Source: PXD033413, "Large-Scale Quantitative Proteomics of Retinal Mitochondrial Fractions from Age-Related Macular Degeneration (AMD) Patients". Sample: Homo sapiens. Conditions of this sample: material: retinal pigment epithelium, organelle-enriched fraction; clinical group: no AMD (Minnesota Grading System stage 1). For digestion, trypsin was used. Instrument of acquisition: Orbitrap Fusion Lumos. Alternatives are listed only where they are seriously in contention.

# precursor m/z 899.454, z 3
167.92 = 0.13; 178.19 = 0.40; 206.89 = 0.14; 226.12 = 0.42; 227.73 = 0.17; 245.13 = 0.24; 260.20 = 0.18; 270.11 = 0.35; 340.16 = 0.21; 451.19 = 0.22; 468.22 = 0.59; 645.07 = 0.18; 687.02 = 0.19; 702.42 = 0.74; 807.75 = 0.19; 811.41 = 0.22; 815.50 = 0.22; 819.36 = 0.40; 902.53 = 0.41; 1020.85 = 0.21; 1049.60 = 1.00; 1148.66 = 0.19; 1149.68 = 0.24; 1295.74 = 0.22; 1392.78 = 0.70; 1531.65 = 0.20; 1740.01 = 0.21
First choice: GTEFDSSLPQNQPFVFSLGTGQVIK (confidence 0.90)
Theoretical neutral mass: 2695.3493 Da | Organism: Homo sapiens | Measured neutral mass: 2695.340 Da | Order not fixed by the main ion series: G1-Q12, G19-V23, I24-K25
Ion assignments: 226.12 is internal PQ, 245.13 is internal PF, 260.20 is y2, 270.11 is b3-H2O, 340.16 is internal PQN, 468.22 is internal PQNQ, 702.42 is y7, 815.50 is y8, 819.36 is b8-H2O, 902.53 is y9, 1049.60 is y10, 1148.66 is y11, 1149.68 is y11 M+1, 1295.74 is y12, 1392.78 is y13, 1531.65 is b14-NH3